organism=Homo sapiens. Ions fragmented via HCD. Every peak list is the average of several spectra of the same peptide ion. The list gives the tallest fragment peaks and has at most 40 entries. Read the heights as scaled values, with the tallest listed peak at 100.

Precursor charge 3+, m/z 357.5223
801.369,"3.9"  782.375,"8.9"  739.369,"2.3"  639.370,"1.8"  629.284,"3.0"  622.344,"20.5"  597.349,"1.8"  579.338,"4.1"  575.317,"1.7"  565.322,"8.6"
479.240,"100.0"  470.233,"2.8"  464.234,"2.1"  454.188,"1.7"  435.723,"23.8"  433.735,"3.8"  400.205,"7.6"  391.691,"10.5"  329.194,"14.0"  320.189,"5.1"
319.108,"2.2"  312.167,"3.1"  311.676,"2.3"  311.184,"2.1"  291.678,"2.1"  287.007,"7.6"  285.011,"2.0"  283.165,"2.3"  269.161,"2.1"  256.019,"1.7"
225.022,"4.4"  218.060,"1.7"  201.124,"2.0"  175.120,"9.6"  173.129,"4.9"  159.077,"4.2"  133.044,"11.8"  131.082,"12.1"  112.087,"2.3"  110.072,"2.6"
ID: ISAC(+57.02)GPRPGR
Confidence in the match: 99%
PTMs: carbamidomethylation on C4 | Elemental formula: C43H75N17O13S | Matched intensity: 86% | Order taken from the database: P6-R7, P8-G9
Annotation:
112.087 R-NH3 immonium
131.082 internal-SA-CO
133.044 C(cam) immonium
159.077 internal-SA
173.129 a2
175.120 y1
201.124 b2
218.060 internal-C(+57.02)G
283.165 y5-NH3(2+)
291.678 y5(2+)
311.184 y3-H2O
311.676 y6-NH3(2+)
312.167 y3-NH3
319.108 internal-SAC(+57.02)
320.189 y6(2+)
329.194 y3
391.691 y7-NH3(2+)
400.205 y7(2+)
435.723 y8(2+)
470.233 y9-H2O(2+)
479.240 y9(2+)
565.322 y5-NH3
622.344 y6-NH3
639.370 y6
782.375 y7-NH3